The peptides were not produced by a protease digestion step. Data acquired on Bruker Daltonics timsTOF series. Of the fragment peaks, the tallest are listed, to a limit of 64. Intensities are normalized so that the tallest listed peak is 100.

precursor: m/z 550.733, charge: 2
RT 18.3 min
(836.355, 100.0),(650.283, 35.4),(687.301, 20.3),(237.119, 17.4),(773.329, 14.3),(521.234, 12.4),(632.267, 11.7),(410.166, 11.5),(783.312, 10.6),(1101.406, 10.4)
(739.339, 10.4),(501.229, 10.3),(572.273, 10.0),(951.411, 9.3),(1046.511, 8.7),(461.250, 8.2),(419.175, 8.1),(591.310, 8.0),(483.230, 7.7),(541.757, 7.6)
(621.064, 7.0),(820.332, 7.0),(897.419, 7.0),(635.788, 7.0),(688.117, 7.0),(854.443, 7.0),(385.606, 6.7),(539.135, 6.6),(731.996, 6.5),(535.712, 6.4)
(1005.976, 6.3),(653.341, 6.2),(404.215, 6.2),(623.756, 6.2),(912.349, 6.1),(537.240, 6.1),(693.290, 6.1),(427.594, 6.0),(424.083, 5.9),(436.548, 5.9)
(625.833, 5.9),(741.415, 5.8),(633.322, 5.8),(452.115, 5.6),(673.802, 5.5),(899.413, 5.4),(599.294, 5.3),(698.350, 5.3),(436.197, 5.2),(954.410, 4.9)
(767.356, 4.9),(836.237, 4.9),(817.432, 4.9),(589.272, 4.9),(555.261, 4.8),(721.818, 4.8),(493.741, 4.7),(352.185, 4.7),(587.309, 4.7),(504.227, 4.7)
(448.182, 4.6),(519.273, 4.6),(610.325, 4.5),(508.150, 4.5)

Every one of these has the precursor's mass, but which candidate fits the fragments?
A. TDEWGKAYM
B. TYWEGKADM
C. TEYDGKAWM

The answer is B, TYWEGKADM. Series b and y, matched ions: 1 for A, 4 for B and 1 for C.

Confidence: 99%
Fragment ions: 237.119 is a2; 410.166 is y7-NH3++; 504.227 is y5-NH3; 521.234 is y5; 632.267 is y6-H2O; 650.283 is y6; 836.355 is y7; 951.411 is b8